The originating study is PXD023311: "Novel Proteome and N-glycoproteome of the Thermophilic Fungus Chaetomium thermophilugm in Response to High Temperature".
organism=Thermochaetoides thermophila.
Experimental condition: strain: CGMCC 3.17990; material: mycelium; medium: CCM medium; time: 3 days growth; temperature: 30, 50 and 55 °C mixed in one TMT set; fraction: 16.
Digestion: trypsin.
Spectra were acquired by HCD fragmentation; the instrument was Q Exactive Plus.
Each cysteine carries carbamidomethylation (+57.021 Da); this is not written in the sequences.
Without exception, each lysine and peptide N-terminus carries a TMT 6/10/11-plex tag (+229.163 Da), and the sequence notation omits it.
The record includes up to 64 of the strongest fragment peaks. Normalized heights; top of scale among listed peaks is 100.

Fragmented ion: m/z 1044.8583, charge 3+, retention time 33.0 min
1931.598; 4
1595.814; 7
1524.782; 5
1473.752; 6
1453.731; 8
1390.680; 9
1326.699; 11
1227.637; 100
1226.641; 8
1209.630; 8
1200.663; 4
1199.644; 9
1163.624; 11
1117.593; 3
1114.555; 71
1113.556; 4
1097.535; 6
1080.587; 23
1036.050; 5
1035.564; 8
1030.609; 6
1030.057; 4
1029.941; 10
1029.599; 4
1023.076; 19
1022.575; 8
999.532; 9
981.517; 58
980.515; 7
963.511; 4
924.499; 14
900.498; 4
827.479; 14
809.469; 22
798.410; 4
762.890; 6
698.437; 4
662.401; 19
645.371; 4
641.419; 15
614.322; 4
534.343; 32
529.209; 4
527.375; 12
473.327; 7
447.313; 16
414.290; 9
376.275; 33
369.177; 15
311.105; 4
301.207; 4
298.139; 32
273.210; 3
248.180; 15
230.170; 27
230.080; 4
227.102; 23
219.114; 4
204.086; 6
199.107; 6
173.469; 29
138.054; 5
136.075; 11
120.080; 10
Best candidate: AILNGEGDDLPEAAFYM(+15.99)VGDFQSAK (prob. 0.60); AILNGEGDDLPEAAFM(+15.99)YVGDFQSAK (prob. 0.35)
Two adjacent residues could be the other way round.
Fragment ions for the leading candidate: 120.080 (F immonium) | 136.075 (Y immonium) | 199.107 (int. PE-CO) | 219.114 (int. AF) | 227.102 (int. PE) | 230.170 (cleaved tag) | 273.210 (a1) | 298.139 (int. PEA) | 301.207 (b1) | 311.105 (int. YM(+15.99)) | 369.177 (int. PEAA) | 376.275 (y1) | 414.290 (b2) | 447.313 (y2) | 527.375 (b3) | 529.209 (int. AFYM(+15.99)) | 534.343 (y3) | 641.419 (b4) | 645.371 (y4-NH3) | 662.401 (y4) | 698.437 (b5) | 809.469 (y5) | 827.479 (b6) | 924.499 (y6) | 963.511 (y7-H2O) | 981.517 (y7) | 999.532 (b8) | 1080.587 (y8) | 1097.535 (b9-NH3) | 1114.555 (b9) | 1163.624 (y9-CH4SO) | 1199.644 (a10) | 1209.630 (b10-H2O) | 1227.637 (b10) | 1390.680 (y10) | 1453.731 (b12) | 1473.752 (y11-CH4SO) | 1524.782 (b13) | 1595.814 (b14)